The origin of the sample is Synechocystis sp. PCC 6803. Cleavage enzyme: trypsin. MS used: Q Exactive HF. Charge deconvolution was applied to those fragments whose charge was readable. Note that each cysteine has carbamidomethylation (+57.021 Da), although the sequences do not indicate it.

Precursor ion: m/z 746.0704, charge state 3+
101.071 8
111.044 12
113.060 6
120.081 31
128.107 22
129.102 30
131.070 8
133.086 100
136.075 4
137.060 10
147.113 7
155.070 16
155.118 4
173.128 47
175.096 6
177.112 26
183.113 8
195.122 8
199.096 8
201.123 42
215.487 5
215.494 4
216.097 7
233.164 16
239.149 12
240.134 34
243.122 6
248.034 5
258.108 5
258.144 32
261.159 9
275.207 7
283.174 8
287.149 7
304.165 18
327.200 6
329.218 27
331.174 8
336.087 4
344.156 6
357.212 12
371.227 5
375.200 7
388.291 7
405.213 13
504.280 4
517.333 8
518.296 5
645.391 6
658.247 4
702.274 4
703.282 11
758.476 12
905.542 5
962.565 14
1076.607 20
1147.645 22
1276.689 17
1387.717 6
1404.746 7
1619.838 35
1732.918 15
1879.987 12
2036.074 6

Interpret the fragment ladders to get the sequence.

The neutral mass calculated from the precursor m/z 746.0704 and charge 3+ is 2235.189 Da.

Take water plus a proton (19.018) as the start and read the y series from the C-terminus:
y1 147.113: +128.095 = K
y2 275.207: +128.094 = K
y3 388.291: +113.084 = L/I
y4 517.333: +129.042 = E
y5 645.391: +128.058 = Q
y6 758.476: +113.085 = L/I
y7 905.542: +147.066 = F
y8 962.565: +57.023 = G
y9 1076.607: +114.042 = N
y10 1147.645: +71.038 = A
y11 1276.689: +129.044 = E
y12 1404.746: +128.057 = Q
y14 1619.838: +215.092 = a gap, perhaps N + T, or Q + S
y15 1732.918: +113.080 = L/I
y16 1879.987: +147.069 = F
y(n) 2036.074: +156.087 = a gap, perhaps R, or G + V
What is left from the last y ion to MH+: 200.12 = a gap, perhaps L/I + S, or T + V

The b series is read from the N-terminus and starts from a proton (1.007):
b2 201.123: +200.116 = a gap, perhaps L/I + S, or T + V
b3 258.144: +57.021 = G
b4 357.212: +99.068 = V
b5 504.280: +147.068 = F

Putting the steps together: [200.116]GVFL[215.092]QEANGFLQELKK. This is not a full sequence. I and L are not distinguished.

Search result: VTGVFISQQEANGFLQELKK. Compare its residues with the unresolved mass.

VT accounts for the 200.116 gap (calc. 200.116).
SQ accounts for the 215.092 gap (calc. 215.091).
The whole peptide comes to 2235.190 Da, against 2235.189 measured.

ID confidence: almost certain, 99%
Matched peaks: 101.07 (imm. Q); 120.08 (imm. F); 129.10 (y1-H2O); 147.11 (y1); 173.13 (a2); 183.11 (b2-H2O); 201.12 (b2); 216.10 (internal SQ); 233.16 (internal FI-CO); 240.13 (b3-H2O); 258.11 (internal QE); 258.14 (b3); 261.16 (internal FI); 275.21 (y2); 304.17 (internal GVF); 329.22 (a4); 344.16 (internal SQQ); 357.21 (b4); 371.23 (y6-NH3^2); 388.29 (y3); 405.21 (internal TGVF); 504.28 (b5); 517.33 (y4); 645.39 (y5); 758.48 (y6); 905.54 (y7); 962.57 (y8); 1076.61 (y9); 1147.65 (y10); 1276.69 (y11); 1387.72 (y12-NH3); 1404.75 (y12); 1619.84 (y14); 1732.92 (y15); 1879.99 (y16); 2036.07 (y18)